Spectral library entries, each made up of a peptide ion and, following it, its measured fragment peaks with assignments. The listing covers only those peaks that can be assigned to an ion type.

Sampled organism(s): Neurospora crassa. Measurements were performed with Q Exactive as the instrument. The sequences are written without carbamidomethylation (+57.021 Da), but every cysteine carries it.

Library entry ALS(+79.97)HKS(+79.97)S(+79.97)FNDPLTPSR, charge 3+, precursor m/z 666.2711
BEGIN PEAKS
110.07, 69 immonium H;
120.08, 187 immonium F;
157.13, 219 a2;
175.12, 307 y1;
183.15, 200 int(PL-CO);
185.09, 55 int(PS);
185.13, 68 b2;
199.11, 75 int(TP);
211.14, 112 int(PL);
254.15, 56 b3-H3PO4;
326.69, 83 y6-H2O++;
335.70, 192 y6++;
342.18, 118 y3-NH3;
359.20, 415 y3;
460.25, 485 y4;
519.30, 92 b5-H3PO4;
573.34, 240 y5;
652.38, 70 y6-H2O;
670.39, 999 y6
END PEAKS
Assignment confidence: confident